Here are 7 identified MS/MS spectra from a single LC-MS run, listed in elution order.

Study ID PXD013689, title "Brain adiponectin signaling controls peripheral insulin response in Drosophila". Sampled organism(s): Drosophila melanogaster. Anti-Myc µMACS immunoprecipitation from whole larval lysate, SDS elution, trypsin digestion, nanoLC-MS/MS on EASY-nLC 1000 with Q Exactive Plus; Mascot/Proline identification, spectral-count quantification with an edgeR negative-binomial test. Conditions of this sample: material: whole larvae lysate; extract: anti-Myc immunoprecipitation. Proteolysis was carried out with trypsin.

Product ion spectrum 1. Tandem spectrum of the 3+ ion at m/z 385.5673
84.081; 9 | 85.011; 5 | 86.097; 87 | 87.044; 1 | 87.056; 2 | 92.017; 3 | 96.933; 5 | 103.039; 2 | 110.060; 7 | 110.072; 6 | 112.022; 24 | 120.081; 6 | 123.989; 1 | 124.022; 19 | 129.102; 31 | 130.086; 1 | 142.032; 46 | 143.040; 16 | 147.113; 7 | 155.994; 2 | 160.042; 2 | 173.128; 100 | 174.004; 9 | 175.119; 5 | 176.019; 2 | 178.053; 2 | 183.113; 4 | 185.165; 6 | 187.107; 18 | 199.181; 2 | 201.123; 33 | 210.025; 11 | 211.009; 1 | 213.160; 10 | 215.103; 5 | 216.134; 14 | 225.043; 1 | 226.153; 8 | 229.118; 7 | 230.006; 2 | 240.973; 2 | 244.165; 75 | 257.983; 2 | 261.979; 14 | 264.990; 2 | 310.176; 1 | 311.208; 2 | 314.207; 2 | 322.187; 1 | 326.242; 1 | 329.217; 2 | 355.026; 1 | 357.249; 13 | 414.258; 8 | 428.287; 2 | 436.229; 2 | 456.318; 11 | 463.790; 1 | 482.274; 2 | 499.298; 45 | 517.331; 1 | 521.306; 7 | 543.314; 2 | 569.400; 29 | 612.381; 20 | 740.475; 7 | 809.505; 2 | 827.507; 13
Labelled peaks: [(175.119, "y1"), (499.298, "y4"), (612.381, "y5"), (740.475, "y6"), (827.507, "y7"), (414.258, "y7²⁺"), (463.790, "y8²⁺"), (521.306, "y9²⁺"), (229.118, "b2"), (543.314, "b5"), (482.274, "y4-NH3"), (809.505, "y7-H2O"), (310.176, "b3-H2O"), (201.123, "a2"), (311.208, "int. SKL-H2O"), (329.217, "int. SKL"), (428.287, "int. VSKL"), (84.081, "imm K-NH3"), (86.097, "imm L/I"), (87.056, "imm N")]
Peptide candidates:
1) IDVSKLPNIR [0.99]
Modifications: none | Neutral mass: 1153.680 Da

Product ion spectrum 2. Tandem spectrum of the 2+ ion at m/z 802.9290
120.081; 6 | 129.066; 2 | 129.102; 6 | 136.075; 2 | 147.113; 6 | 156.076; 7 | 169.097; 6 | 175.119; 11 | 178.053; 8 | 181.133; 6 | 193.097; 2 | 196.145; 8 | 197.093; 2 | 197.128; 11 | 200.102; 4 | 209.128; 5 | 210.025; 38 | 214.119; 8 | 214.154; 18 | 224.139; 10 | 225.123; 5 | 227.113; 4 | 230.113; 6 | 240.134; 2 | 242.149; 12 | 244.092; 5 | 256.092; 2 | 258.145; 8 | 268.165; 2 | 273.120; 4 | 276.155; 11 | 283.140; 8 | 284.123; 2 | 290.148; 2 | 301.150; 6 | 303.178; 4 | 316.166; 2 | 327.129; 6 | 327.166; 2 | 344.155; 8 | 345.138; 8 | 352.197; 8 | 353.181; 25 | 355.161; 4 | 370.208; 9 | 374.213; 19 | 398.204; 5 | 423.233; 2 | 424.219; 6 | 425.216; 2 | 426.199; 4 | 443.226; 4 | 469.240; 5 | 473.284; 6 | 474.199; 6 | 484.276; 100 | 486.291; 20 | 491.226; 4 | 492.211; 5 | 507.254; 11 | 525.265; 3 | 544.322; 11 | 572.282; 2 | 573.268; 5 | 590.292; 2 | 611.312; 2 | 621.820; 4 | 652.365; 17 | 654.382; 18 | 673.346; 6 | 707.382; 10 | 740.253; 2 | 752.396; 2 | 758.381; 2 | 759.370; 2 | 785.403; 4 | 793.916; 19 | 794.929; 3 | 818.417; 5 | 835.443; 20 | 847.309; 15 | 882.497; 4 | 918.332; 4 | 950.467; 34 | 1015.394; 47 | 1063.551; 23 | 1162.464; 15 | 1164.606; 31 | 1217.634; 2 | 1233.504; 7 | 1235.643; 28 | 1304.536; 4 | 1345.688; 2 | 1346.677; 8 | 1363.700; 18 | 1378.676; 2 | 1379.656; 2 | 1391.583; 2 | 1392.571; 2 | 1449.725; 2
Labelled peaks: [(175.119, "y1"), (303.178, "y2"), (374.213, "y3"), (473.284, "y4"), (544.322, "y5"), (707.382, "y6"), (835.443, "y7"), (950.467, "y8"), (1063.551, "y9"), (1164.606, "y10"), (1235.643, "y11"), (1363.700, "y12"), (242.149, "b2"), (370.208, "b3"), (818.417, "y7-NH3"), (1217.634, "y11-H2O"), (1345.688, "y12-H2O"), (1346.677, "y12-NH3"), (673.346, "y12-H2O²⁺"), (224.139, "b2-H2O"), (225.123, "b2-NH3"), (352.197, "b3-H2O"), (353.181, "b3-NH3"), (423.233, "b4-H2O"), (424.219, "b4-NH3"), (525.265, "b5-NH3"), (752.396, "b7-H2O"), (214.154, "a2"), (793.916, "precursor-H2O²⁺"), (283.140, "int. QAT-H2O"), (301.150, "int. QAT"), (136.075, "imm Y")]
Peptide candidates:
1) QLQATLDQYAVAQR [0.90]
Modifications: none | Neutral mass: 1603.843 Da

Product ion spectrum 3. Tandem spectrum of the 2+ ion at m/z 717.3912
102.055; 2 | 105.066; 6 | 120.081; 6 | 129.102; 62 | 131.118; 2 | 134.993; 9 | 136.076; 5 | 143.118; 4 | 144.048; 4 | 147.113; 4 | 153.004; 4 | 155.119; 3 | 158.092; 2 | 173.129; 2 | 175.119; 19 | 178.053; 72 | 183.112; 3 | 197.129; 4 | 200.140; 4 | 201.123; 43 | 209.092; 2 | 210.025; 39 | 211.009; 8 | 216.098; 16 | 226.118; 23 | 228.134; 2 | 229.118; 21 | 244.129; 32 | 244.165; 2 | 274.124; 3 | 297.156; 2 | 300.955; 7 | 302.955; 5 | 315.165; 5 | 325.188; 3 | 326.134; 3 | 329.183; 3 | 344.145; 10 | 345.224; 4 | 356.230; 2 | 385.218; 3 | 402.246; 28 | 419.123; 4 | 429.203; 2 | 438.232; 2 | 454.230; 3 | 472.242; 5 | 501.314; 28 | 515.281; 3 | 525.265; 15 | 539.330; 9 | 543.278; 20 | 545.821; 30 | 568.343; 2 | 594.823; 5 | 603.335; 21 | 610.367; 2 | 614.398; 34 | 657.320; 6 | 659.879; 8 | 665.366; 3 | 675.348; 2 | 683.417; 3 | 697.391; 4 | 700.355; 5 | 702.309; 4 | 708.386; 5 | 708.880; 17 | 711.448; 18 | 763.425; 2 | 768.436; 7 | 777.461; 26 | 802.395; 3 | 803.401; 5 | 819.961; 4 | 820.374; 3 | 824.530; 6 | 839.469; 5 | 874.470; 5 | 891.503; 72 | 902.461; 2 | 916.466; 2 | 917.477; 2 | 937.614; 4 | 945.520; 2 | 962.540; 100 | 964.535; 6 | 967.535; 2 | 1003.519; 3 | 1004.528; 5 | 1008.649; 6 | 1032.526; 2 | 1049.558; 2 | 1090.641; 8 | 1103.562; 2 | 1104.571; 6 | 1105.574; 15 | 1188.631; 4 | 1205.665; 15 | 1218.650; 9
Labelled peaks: [(175.119, "y1"), (345.224, "y3"), (402.246, "y4"), (501.314, "y5"), (614.398, "y6"), (777.461, "y7"), (891.503, "y8"), (962.540, "y9"), (1090.641, "y10"), (545.821, "y10²⁺"), (1205.665, "y11"), (603.335, "y11²⁺"), (659.879, "y12²⁺"), (229.118, "b2"), (344.145, "b3"), (472.242, "b4"), (543.278, "b5"), (657.320, "b6"), (1032.526, "b9"), (158.092, "y1-NH3"), (385.218, "y4-NH3"), (874.470, "y8-NH3"), (945.520, "y9-NH3"), (1188.631, "y11-NH3"), (594.823, "y11-NH3²⁺"), (326.134, "b3-H2O"), (454.230, "b4-H2O"), (525.265, "b5-H2O"), (201.123, "a2"), (515.281, "a5"), (708.386, "precursor-H2O²⁺"), (708.880, "precursor-NH3²⁺"), (200.140, "int. KA"), (228.134, "int. GGL"), (244.129, "int. DK"), (315.165, "int. DKA"), (136.076, "imm Y")]
Peptide candidates:
1) DLDKANYIVGGLR [0.99]
Modifications: none | Neutral mass: 1432.768 Da

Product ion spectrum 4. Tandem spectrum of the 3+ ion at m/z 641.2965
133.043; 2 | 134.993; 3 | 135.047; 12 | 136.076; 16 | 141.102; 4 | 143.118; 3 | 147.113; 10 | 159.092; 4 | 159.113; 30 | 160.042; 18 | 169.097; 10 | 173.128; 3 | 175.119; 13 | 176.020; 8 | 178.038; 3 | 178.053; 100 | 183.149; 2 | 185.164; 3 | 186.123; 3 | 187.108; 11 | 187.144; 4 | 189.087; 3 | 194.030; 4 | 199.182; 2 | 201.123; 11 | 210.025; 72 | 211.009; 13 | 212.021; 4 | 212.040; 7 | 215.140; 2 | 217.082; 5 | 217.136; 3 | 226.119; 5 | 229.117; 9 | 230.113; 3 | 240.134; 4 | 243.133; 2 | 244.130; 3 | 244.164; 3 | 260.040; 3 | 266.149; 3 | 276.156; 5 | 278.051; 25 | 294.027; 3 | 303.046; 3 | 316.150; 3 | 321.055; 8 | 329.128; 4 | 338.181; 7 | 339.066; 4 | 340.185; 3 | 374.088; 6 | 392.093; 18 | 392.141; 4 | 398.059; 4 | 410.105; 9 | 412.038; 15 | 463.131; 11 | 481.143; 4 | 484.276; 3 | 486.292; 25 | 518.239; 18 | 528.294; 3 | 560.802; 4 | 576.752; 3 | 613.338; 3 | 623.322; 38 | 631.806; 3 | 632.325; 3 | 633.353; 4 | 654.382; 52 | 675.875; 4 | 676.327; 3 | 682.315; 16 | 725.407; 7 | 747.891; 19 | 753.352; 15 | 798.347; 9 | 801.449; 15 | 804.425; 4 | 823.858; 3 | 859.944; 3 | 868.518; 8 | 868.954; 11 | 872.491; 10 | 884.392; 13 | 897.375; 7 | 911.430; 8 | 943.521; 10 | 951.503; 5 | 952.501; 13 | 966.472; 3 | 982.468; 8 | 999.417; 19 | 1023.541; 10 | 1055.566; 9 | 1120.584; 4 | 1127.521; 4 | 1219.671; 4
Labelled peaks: [(175.119, "y1"), (338.181, "y2"), (682.315, "y5"), (753.352, "y6"), (884.392, "y7"), (999.417, "y8"), (1127.521, "y9"), (823.858, "y13²⁺"), (576.752, "b9-NH3²⁺"), (136.076, "imm Y")]
Peptide candidates:
1) KFDEFQKDMASQEYR [0.90]
Modifications: none | Neutral mass: 1920.868 Da

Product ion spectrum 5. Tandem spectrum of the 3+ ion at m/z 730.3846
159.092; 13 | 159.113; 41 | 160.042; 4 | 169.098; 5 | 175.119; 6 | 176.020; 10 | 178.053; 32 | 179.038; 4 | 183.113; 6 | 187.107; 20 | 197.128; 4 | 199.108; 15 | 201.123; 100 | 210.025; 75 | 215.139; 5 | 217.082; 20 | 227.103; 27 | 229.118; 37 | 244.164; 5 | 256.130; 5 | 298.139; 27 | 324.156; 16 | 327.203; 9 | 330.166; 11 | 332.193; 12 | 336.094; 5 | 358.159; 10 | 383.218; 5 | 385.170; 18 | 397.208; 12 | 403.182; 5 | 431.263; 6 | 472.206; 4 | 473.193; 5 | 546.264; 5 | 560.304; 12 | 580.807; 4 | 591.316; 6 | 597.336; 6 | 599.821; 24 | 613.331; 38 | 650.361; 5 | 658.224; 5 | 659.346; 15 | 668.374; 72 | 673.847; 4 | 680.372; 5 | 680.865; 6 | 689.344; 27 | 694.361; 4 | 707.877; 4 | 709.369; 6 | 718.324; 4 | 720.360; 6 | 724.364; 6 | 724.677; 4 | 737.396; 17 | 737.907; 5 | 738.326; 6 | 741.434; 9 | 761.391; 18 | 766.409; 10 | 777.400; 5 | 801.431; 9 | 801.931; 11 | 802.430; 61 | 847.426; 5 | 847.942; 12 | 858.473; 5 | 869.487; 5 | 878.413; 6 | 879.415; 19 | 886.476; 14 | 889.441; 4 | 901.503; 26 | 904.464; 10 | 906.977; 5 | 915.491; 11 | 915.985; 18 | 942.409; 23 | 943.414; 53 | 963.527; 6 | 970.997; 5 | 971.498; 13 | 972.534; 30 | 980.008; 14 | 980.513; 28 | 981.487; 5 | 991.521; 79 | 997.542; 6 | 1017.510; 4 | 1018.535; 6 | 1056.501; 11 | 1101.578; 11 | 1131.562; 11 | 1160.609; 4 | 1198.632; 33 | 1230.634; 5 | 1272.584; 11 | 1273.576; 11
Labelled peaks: [(332.193, "y3"), (431.263, "y4"), (560.304, "y5"), (689.344, "y6"), (802.430, "y7"), (901.503, "y8"), (972.534, "y9"), (1101.578, "y10"), (1198.632, "y11"), (599.821, "y11²⁺"), (761.391, "y14²⁺"), (597.336, "b6"), (668.374, "b7"), (383.218, "b8²⁺"), (991.521, "b10"), (694.361, "b14²⁺"), (201.123, "y2-NH3"), (169.098, "b2-NH3"), (256.130, "b3-NH3"), (650.361, "b7-H2O"), (963.527, "a10"), (298.139, "int. PEA"), (324.156, "int. PPE"), (358.159, "int. EEV"), (397.208, "int. PEAV"), (472.206, "int. EEVN"), (591.316, "int. PVAPPE")]
Peptide candidates:
1) KGSQPVAPPEPEAVIEEVNAK [0.99]
Modifications: none | Neutral mass: 2188.132 Da

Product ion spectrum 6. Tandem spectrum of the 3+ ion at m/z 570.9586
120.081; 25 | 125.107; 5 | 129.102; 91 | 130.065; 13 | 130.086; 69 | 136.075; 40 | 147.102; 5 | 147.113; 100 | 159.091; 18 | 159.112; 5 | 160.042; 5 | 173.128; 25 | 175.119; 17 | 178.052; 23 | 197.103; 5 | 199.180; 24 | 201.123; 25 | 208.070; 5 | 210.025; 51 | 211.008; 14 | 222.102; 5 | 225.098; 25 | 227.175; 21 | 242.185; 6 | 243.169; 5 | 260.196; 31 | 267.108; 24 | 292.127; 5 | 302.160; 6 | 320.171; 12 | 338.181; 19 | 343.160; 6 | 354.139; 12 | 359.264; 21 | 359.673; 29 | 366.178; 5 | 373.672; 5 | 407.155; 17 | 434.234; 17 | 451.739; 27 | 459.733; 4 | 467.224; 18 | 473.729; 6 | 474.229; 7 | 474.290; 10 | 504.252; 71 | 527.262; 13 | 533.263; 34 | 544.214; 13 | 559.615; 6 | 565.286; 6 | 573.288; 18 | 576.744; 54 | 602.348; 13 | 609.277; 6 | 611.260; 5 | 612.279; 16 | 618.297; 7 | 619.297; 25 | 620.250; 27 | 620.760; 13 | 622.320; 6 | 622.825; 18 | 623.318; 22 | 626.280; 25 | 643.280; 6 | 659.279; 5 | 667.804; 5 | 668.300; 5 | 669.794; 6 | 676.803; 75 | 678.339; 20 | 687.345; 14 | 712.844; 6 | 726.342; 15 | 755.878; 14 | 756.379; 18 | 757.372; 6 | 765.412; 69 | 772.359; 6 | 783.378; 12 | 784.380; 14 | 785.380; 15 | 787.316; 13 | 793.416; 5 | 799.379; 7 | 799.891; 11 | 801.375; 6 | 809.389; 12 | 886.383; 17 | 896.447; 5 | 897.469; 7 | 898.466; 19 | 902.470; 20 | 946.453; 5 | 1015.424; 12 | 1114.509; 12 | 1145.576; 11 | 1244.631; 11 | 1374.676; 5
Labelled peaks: [(147.113, "y1"), (260.196, "y2"), (359.264, "y3"), (474.290, "y4"), (602.348, "y5"), (765.412, "y6"), (902.470, "y7"), (451.739, "y7²⁺"), (1145.576, "y9"), (573.288, "y9²⁺"), (1244.631, "y10"), (622.825, "y10²⁺"), (687.345, "y11²⁺"), (755.878, "y12²⁺"), (504.252, "y12³⁺"), (533.263, "y13³⁺"), (201.123, "b2"), (338.181, "b3"), (467.224, "b4"), (623.318, "b6"), (809.389, "b7"), (946.453, "b8"), (473.729, "b8²⁺"), (676.803, "b11²⁺"), (726.342, "b12²⁺"), (129.102, "y1-H2O"), (130.086, "y1-NH3"), (242.185, "y2-H2O"), (243.169, "y2-NH3"), (678.339, "y11-H2O²⁺"), (320.171, "b3-H2O"), (667.804, "b11-H2O²⁺"), (173.128, "a2"), (565.286, "precursor-NH3³⁺"), (197.103, "int. SH-CO"), (225.098, "int. SH"), (267.108, "int. HE"), (292.127, "int. YQ"), (343.160, "int. QDV"), (354.139, "int. SHE"), (366.178, "int. HEV"), (407.155, "int. YQD"), (544.214, "int. HYQD"), (136.075, "imm Y"), (159.091, "imm W"), (668.300, "b11-H2O²⁺ isotope"), (756.379, "y12²⁺ isotope")]
Peptide candidates:
1) LSHEVGWHYQDVIK [0.99]
Modifications: none | Neutral mass: 1709.854 Da

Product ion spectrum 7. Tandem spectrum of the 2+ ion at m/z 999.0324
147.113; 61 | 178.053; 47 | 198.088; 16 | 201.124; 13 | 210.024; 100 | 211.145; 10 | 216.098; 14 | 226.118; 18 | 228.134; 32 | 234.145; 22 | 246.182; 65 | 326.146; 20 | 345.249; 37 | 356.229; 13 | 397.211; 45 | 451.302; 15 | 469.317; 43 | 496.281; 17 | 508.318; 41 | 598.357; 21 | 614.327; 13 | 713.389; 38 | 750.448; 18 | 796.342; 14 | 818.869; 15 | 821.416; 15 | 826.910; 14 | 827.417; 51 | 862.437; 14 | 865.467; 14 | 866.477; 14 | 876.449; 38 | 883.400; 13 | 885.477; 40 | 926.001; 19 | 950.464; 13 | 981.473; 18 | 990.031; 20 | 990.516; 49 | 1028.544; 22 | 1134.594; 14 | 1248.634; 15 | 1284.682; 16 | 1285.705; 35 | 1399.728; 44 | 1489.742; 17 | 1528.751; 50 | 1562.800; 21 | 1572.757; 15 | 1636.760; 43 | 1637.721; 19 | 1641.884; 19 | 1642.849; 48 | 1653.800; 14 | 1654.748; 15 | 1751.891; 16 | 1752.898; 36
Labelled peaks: [(147.113, "y1"), (246.182, "y2"), (345.249, "y3"), (508.318, "y4"), (750.448, "y6"), (865.467, "y7"), (1028.544, "y8"), (1284.682, "y10"), (1399.728, "y11"), (1528.751, "y12"), (821.416, "y13²⁺"), (885.477, "y14²⁺"), (228.134, "b2"), (356.229, "b3"), (469.317, "b4"), (598.357, "b5"), (713.389, "b6"), (1489.742, "b12"), (826.910, "b13²⁺"), (1751.891, "b14"), (876.449, "b14²⁺"), (1752.898, "y14-NH3"), (451.302, "b4-H2O"), (990.031, "precursor-H2O²⁺"), (990.516, "precursor-NH3²⁺"), (866.477, "y7 isotope")]
Peptide candidates:
1) INKLEDQKYDLEYVVK [0.99]
Modifications: none | Neutral mass: 1996.050 Da